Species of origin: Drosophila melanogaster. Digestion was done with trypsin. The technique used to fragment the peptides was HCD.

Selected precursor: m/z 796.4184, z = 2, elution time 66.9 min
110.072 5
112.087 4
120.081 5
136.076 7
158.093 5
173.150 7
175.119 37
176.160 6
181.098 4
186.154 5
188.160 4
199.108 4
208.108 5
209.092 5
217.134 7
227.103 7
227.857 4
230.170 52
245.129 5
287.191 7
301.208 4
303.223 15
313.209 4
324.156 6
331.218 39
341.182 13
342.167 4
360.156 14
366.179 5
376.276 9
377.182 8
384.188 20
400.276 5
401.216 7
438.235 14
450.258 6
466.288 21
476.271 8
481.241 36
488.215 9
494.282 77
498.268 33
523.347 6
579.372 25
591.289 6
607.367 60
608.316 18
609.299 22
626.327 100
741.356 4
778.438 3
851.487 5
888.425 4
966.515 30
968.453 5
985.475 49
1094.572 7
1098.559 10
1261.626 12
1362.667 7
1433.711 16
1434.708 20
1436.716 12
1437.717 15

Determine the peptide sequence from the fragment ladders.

The precursor is at m/z 796.4184, its charge is 2+, and its neutral mass is 1590.822 Da.

With water plus a proton (19.018) as the starting point, the y ladder from the C-terminus reads:
y1 175.119: +156.101 = R
y3 401.216: +226.097 = a gap that could be E + P
y4 498.268: +97.052 = P
y5 626.327: +128.059 = Q
y6 741.356: +115.029 = D
y7 888.425: +147.069 = F
y8 985.475: +97.050 = P
y9 1098.559: +113.084 = L/I
y10 1261.626: +163.067 = Y
Last y ion to MH+: 330.20 = T with the terminal +229.16

b-ion series, N-terminus onward, starting at 1.007 (a proton):
b1 331.218: +330.211 = T with the terminal +229.16
b2 494.282: +163.064 = Y
b3 607.367: +113.085 = L/I
b5 851.487: +244.120 = a gap that could be F + P, or L/I + M
b6 966.515: +115.028 = D
b7 1094.572: +128.057 = Q

What the steps support is (+229.16)-TYLPFDQP<gap 226.097>R; they leave the rest open. L is written for L/I.

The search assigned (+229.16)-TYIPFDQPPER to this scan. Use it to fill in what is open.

- PE: calculated 226.095, observed 226.097
The peptide's calculated mass is 1590.824 Da.

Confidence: almost certain, 99%
Peaks accounted for: 112.087: imm R-NH3, 120.081: imm F, 136.076: imm Y, 158.093: y1-NH3, 175.119: y1, 199.108: int(PE-CO), 209.092: int(PE-H2O), 217.134: int(PF-CO), 227.103: int(PE), 230.170: cleaved tag, 245.129: int(PF), 303.223: a1, 324.156: int(PPE), 331.218: b1, 360.156: int(PFD), 384.188: y3-NH3, 401.216: y3, 466.288: a2, 476.271: b2-H2O, 481.241: y4-NH3, 488.215: int(PFDQ), 494.282: b2, 498.268: y4, 579.372: a3, 607.367: b3, 608.316: y5-H2O, 609.299: y5-NH3, 626.327: y5, 741.356: y6, 851.487: b5, 888.425: y7, 966.515: b6, 968.453: y8-NH3, 985.475: y8, 1094.572: b7, 1098.559: y9, 1261.626: y10